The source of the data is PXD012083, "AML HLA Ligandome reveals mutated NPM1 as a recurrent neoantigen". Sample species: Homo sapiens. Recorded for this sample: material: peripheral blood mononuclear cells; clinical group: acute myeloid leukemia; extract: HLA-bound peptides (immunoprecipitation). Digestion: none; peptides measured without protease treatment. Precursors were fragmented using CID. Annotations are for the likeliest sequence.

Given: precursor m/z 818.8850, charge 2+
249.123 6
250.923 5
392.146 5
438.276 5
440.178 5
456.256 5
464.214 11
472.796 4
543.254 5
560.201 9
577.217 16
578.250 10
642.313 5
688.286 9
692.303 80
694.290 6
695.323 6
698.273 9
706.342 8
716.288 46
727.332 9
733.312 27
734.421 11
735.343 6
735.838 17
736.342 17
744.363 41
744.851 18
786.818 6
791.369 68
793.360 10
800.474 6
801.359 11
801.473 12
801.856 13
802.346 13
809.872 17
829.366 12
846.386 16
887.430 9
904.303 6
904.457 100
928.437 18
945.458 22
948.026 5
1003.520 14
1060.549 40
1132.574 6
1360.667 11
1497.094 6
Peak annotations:
249.12: a2+
392.15: b3+
456.26: internal-VNNK
464.21: y4+
560.20: b5-NH3+
577.22: b5+
578.25: y5+
642.31: b12-H2O++
692.30: y6+
716.29: b7-NH3+
733.31: b7+
735.34: b14-H2O++
735.84: b14-NH3++
736.34: y14-H2O++
744.36: b14++
791.37: y7+
809.87: p-H2O++
829.37: b8-NH3+
846.39: b8+
887.43: y8-NH3+
904.46: y8+
928.44: b9-NH3+
945.46: b9+
1003.52: y9+
1060.55: y10+
1360.67: y13+
Top candidate: FEDNAGVIVNNKGEM - 99%
Calculated mass: 1635.7563 Da | Precursor error: -0.5 ppm | Matched intensity: 76% | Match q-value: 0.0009 | Taxon: Homo sapiens